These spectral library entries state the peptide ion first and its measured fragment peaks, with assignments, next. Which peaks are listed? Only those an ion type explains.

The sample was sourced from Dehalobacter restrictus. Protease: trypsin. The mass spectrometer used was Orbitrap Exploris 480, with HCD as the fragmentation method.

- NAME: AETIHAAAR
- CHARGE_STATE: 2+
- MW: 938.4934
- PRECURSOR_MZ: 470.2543
#Mass	Int.	ion
739.420	383	y7
638.372	237	y6
525.289	1000	y5
508.262	66	y5-NH3
461.248	51	p-H2O(2+)
425.730	99	y8-H2O(2+)
388.230	508	y4
370.212	112	y7(2+)
352.199	49	internal TIH
319.690	97	y6(2+)
317.193	128	y3
302.135	284	b3
284.124	169	b3-H2O
263.149	603	y5(2+)
251.151	62	internal IH
209.104	77	internal HA
201.087	418	b2
175.119	348	y1
173.092	275	a2
158.092	93	y1-NH3
112.087	79	immonium R-NH3
110.071	350	immonium H
Reliability: 99%